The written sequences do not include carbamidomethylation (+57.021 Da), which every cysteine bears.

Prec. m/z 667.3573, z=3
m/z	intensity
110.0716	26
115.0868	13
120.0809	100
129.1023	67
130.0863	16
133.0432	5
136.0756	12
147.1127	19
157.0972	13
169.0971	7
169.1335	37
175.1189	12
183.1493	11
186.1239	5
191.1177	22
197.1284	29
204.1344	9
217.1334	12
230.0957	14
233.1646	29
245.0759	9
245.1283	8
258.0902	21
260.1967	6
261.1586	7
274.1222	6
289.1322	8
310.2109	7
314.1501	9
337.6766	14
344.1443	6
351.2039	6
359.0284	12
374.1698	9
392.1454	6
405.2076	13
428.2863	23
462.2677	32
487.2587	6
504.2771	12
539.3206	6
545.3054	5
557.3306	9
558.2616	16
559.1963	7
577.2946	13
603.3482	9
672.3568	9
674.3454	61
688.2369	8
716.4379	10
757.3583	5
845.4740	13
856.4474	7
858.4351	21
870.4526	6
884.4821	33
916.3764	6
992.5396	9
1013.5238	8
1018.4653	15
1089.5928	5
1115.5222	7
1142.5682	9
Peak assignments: y1 at 175.1189; y4 at 462.2677; y5 at 577.2946; y6 at 674.3454; y6++ at 337.6766; y8 at 884.4821; y9 at 1013.5238; y10 at 1142.5682; y15++ at 870.4526; b2 at 261.1586; a2 at 233.1646; int LPV at 310.2109; F immonium at 120.0809; C(cam) immonium at 133.0432
Best hit: FLPVICKEEPLPDSSLR
Certainty: 0.99
Modified residues: only the fixed ones
Theoretical neutral mass: 1999.0448 Da
Matched intensity: 34%
Bonds covered: 8 of 16
From protein: Nuclear factor of activated T-cells, cytoplasmic 4 (NFATC4, Q14934)
Protein positions: 683-699
Species: Homo sapiens
Observed mass: 1999.050 Da

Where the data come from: Organism(s): Homo sapiens. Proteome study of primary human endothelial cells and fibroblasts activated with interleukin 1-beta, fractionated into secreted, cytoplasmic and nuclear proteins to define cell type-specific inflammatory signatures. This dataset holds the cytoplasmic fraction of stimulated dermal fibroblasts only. Conditions of this sample: material: primary fibroblasts; treatment: interleukin 1-beta; extract: cytoplasmic fraction; method: Q Exactive, data-dependent, label-free. The digesting enzyme was trypsin. The technique used to fragment the peptides was HCD.